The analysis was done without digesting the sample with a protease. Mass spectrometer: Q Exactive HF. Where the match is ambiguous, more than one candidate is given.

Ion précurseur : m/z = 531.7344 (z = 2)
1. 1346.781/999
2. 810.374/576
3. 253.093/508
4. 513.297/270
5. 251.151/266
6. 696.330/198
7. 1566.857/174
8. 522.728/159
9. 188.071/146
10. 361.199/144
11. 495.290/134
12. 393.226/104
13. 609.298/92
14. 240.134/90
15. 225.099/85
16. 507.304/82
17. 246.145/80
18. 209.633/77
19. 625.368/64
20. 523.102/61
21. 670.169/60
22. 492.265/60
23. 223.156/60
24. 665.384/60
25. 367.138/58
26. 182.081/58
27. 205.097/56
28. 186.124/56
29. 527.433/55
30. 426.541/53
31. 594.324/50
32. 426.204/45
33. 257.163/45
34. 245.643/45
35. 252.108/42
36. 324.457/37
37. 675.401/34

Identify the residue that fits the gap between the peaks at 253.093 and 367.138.
Observed 114.045, residue mass 114.043, matched to asparagine (N).

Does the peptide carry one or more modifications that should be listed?
No modification to report.

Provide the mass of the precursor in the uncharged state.
M = (m/z − 1.00728) × 2 = 1061.454 Da.

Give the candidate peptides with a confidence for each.
DHNSSEARF 0.99

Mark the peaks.
810.374 is y7 | 253.093 is b2 | 696.330 is y6 | 522.728 is parent-H2O^2 | 393.226 is y3 | 609.298 is y5 | 225.099 is a2 | 367.138 is b3

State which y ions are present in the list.
y3, y5, y6 and y7.

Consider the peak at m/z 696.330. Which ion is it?
The ion observed at m/z 696.330 is y6. It represents the last 6 residues (SSEARF), charge 1+.

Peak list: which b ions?
b2 and b3.

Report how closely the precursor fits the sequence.
m/z calculated: 531.7336. Resulting error: +1.5 ppm.